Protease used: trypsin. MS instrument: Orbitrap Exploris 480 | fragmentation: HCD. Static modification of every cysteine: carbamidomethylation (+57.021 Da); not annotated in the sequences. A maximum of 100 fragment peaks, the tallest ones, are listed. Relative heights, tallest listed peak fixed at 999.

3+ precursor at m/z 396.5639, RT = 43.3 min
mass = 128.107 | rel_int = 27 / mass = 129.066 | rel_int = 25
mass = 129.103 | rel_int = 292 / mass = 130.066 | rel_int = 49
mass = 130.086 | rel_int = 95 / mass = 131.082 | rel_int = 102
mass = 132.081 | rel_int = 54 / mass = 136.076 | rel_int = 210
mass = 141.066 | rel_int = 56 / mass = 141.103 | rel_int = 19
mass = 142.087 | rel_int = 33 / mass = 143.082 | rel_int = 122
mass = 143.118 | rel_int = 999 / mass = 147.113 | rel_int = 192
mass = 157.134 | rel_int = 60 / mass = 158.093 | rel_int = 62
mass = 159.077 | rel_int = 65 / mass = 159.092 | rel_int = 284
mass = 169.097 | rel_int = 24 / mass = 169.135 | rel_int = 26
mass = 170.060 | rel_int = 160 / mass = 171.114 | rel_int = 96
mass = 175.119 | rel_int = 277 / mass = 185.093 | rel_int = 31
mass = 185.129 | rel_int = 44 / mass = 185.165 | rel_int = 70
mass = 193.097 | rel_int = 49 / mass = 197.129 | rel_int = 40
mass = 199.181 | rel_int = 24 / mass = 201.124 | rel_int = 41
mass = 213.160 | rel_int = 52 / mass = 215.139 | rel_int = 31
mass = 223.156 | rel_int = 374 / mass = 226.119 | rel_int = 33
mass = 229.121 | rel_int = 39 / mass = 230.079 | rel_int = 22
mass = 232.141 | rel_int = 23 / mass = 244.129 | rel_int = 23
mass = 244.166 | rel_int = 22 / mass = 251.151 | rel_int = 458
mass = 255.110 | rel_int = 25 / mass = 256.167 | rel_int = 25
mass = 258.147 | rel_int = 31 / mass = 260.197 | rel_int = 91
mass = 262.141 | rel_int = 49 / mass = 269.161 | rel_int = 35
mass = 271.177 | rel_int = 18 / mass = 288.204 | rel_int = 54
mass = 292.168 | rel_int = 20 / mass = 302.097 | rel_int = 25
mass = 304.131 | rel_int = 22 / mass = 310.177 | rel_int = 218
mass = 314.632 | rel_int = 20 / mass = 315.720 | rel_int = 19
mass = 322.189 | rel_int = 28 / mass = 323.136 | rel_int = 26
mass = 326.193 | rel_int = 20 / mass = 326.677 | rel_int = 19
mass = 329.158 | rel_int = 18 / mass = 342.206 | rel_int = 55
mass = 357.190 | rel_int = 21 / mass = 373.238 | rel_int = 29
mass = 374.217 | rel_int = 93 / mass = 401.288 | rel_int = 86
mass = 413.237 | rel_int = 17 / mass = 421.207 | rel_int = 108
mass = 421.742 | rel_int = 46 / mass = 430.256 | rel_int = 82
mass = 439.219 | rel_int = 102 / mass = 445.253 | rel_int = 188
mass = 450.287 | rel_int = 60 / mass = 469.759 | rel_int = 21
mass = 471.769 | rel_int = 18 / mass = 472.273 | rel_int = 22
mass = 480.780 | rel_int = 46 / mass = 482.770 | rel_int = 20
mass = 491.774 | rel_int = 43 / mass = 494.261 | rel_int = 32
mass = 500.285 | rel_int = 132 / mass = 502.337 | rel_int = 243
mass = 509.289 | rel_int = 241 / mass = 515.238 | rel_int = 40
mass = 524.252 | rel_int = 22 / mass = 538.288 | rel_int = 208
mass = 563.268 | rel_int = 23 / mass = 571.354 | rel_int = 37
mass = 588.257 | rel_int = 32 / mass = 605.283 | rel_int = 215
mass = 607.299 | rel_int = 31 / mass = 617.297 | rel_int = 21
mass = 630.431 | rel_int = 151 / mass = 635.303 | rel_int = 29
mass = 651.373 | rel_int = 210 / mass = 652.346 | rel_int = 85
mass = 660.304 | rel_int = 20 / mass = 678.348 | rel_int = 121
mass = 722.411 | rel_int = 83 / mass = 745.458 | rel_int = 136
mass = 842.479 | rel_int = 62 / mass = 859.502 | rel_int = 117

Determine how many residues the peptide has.
Residue count: 11.

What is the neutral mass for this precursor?
It comes to 1186.670 Da, via (m/z − 1.00728) × 3.

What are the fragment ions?
175.119 (y1 +R), 288.204 (y2 +I), 401.288 (y3 +L), 502.337 (y4 +T), 630.431 (y5 +K), 315.720 (y5++), 745.458 (y6 +D), 373.238 (y6++), 859.502 (y7 +N), 430.256 (y7++), 480.780 (y8++ +T), 509.289 (y9++ +G), 171.114 (b2 +GI), 158.093 (y1-NH3), 271.177 (y2-NH3), 842.479 (y7-NH3), 421.742 (y7-NH3++), 471.769 (y8-H2O++), 500.285 (y9-H2O++), 143.118 (a2)

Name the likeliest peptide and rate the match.
GIGTNDKTLIR [99%]
Likely co-fragmented peptide: AALVEYK (2+, m/z 397.23): 143.082 (b2), 147.113 (y1), 256.167 (b3), 310.177 (y2), 439.219 (y3), 538.288 (y4), 651.373 (y5), 722.411 (y6)